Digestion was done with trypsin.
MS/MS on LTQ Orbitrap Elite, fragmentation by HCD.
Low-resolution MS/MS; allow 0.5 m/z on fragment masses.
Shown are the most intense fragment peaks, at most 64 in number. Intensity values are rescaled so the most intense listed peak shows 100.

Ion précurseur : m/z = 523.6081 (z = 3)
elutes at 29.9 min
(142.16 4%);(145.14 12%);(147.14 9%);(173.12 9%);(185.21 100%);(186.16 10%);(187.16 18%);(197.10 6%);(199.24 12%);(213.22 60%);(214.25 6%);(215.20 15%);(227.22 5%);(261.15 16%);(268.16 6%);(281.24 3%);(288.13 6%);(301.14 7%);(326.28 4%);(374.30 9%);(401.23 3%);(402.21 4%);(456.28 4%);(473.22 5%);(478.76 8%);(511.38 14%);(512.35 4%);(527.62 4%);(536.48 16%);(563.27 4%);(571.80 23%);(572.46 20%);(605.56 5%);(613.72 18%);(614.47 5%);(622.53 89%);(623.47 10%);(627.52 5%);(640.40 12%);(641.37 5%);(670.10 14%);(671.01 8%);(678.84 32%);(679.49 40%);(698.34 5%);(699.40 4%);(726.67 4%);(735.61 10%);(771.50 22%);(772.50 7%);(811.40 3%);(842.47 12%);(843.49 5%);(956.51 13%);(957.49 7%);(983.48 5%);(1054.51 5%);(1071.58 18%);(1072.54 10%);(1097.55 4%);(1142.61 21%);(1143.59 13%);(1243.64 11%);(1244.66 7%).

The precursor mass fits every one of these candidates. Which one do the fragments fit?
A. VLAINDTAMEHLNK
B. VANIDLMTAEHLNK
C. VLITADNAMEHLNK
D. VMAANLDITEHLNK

Best fit: C
Matches among the b and y ions: 11 for A, 8 for B, 21 for C and 8 for D.

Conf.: 0.99
Fragment assignments: y1+ at 147.14, y2+ at 261.15, y3+ at 374.30, y4+ at 511.38, y5+ at 640.40, y6+ at 771.50, y7+ at 842.47, y8+ at 956.51, y8++ at 478.76, y9+ at 1071.58, y9++ at 536.48, y10+ at 1142.61, y10++ at 571.80, y11+ at 1243.64, y11++ at 622.53, y12++ at 678.84, y13++ at 735.61, b2+ at 213.22, b3+ at 326.28, y9-NH3+ at 1054.51, y12-H2O++ at 670.10, b9-H2O++ at 456.28, a2+ at 185.21, y4+ 13C at 512.35, y5+ 13C at 641.37, y6+ 13C at 772.50, y7+ 13C at 843.49, y8+ 13C at 957.49, y9+ 13C at 1072.54, y10+ 13C at 1143.59, y11+ 13C at 1244.66